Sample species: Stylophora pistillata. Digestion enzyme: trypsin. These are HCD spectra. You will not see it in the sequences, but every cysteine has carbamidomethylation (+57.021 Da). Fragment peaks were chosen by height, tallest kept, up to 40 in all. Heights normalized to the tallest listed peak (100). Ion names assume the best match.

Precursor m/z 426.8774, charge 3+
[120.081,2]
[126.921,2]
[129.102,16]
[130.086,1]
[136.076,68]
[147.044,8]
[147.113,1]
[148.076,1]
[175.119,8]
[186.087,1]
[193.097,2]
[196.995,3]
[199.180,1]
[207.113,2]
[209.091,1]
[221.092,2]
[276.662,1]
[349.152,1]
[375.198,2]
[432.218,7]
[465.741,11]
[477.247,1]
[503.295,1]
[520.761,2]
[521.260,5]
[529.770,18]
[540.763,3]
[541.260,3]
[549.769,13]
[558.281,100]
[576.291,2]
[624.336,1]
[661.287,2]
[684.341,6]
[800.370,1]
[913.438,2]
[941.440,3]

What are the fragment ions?
175.119 is y1, 432.218 is y3, 661.287 is y5, 465.741 is y7 2+, 529.770 is y8 2+, 558.281 is y9 2+, 221.092 is b2, 349.152 is b3, 800.370 is y6-NH3, 520.761 is y8-H2O 2+, 521.260 is y8-NH3 2+, 549.769 is y9-NH3 2+, 193.097 is a2, 186.087 is int. GQ, 136.076 is immonium Y

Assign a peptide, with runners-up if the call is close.
YGQLRNDQER
Assignment confidence: secure